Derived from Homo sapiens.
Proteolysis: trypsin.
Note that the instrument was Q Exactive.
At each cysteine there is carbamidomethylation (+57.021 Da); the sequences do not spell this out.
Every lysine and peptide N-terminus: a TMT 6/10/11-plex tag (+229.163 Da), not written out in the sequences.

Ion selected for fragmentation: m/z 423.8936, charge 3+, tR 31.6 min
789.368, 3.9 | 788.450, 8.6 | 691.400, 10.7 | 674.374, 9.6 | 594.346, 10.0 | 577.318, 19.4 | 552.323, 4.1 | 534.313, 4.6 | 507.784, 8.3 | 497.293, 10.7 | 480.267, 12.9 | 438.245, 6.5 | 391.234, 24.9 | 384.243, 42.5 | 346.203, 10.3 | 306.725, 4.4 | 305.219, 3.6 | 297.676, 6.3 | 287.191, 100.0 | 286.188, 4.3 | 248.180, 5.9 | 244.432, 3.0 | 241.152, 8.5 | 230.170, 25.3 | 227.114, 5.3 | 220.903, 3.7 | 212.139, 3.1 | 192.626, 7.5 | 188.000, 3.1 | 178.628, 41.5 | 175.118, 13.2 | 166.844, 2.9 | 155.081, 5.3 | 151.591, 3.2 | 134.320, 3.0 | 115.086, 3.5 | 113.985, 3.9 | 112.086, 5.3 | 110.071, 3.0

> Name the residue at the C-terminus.
That is arginine (R).

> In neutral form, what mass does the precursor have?
That works out to 1268.659 Da: (m/z − 1.00728) × 3.

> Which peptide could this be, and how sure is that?
* GPPPPPRS(ph)R 99%

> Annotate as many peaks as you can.
- imm(R-NH3), 112.086
- y1, 175.118
- intact tag, 230.170
- b1, 287.191
- y5-H3PO4++, 297.676
- y6-H3PO4++, 346.203
- b2, 384.243
- prec-H3PO4+++, 391.234
- y4-H3PO4, 497.293
- y5-H3PO4, 594.346
- y6-H3PO4, 691.400
- y7-H3PO4, 788.450
- y6, 789.368

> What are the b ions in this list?
b1 and b2.

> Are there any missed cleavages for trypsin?
1 left uncut: after R7.

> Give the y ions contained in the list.
y1 and y6.

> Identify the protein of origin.
RNA-binding motif protein, X chromosome (RBMX, P38159), residues 95 to 103; it is shared, with other genes numbering 1.